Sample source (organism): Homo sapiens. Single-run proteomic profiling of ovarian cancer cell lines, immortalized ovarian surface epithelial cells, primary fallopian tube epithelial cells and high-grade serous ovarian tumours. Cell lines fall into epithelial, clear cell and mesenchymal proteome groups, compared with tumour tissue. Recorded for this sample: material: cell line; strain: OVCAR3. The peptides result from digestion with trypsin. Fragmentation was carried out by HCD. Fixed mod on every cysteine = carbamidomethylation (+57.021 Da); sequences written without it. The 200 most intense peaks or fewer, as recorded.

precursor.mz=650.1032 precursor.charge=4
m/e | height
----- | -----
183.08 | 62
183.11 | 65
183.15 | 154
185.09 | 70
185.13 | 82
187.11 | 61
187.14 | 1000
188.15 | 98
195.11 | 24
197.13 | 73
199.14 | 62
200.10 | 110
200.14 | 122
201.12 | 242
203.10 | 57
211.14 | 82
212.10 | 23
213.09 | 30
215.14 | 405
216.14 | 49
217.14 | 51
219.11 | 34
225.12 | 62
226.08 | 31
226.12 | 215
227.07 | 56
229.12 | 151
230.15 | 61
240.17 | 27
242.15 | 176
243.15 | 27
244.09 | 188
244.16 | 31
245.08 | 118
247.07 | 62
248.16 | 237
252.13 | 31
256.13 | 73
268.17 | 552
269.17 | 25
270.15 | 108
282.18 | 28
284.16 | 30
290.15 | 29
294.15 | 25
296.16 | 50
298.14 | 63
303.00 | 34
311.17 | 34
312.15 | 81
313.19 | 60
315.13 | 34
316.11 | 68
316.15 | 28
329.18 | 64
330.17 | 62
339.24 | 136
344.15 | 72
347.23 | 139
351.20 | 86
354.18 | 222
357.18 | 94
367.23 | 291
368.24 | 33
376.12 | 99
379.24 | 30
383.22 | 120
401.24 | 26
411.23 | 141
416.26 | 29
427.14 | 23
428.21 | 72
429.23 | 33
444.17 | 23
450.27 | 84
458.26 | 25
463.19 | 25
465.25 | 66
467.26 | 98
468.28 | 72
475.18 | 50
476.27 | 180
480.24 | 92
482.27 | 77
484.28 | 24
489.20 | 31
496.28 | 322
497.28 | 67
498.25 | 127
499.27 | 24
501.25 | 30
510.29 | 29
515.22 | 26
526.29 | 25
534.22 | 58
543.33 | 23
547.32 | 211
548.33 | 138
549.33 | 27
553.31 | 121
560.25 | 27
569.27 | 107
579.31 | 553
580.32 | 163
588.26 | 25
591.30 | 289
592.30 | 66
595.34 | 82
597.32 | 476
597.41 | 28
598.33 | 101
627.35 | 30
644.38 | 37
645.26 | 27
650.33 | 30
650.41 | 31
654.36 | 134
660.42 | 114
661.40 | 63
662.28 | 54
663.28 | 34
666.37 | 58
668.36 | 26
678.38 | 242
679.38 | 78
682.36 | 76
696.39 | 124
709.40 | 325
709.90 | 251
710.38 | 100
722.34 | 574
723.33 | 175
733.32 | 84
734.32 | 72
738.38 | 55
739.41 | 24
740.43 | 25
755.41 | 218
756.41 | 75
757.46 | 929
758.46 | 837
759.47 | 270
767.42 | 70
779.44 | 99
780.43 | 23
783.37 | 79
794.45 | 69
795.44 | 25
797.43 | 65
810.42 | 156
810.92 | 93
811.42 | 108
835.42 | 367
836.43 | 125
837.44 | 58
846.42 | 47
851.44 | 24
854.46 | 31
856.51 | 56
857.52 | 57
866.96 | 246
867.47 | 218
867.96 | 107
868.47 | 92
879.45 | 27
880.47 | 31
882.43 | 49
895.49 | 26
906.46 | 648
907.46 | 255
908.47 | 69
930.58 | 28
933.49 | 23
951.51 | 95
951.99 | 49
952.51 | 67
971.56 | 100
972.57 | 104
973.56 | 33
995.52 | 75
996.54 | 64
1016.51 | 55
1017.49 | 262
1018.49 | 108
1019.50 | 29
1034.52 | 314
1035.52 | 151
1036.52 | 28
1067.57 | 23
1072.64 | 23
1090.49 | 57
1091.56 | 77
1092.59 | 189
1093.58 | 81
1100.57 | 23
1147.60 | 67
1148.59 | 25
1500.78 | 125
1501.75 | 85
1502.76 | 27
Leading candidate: PAVVETVTTAKPQQIQALMDEVTK
Match confidence: 0.99
Modified residues: none
Chemical formula: C113H193N29O38S
Monoisotopic mass: 2596.3782 Da
Explained intensity: 39%
From protein: Methionine--tRNA ligase, cytoplasmic (MARS1, P56192)
Location: 828-851
Organism: Homo sapiens
Precursor neutral mass: 2596.384 Da
Stretches of unproven order: P1-V3, T9-K11, P12-Q14, T23-K24
Annotation:
230.15	y2-H2O
240.17	a3
248.16	y2
268.17	b3
269.17	b3 13C
312.15	internal VET-H2O
313.19	internal IQA
330.17	internal VET
339.24	a4
344.15	internal DEV
347.23	y3
354.18	internal PQQ
367.23	b4
376.12	internal MDE
429.23	internal VVET
458.26	y4-H2O
467.26	internal PQQI
468.28	a5
475.18	internal MDEV
476.27	y4
482.27	internal KPQQ
489.20	internal LMDE
496.28	b5
497.28	b5 13C
579.31	b6-H2O
580.32	b6-H2O 13C
591.30	y5
592.30	y5 13C
597.32	b6
598.33	b6 13C
678.38	b7-H2O
679.38	b7-H2O 13C
696.39	b7
722.34	y6
779.44	b8-H2O
797.43	b8
835.42	y7
836.43	y7 13C
837.44	y7 13C2
906.46	y8
907.46	y8 13C
908.47	y8 13C2
951.51	y17^2
1016.51	y9-H2O
1017.49	y9-NH3
1018.49	y9-NH3 13C
1019.50	y9-NH3 13C2
1034.52	y9
1035.52	y9 13C
1036.52	y9 13C2
1147.60	y10
1148.59	y10 13C
1500.78	y13
Looks chimeric with: AQDEAFALQDVPLSSVVR (3+), giving b2 200.10, b3 315.13, b4 444.17, y5 547.32, b6 662.28, b7 733.32, y7 757.46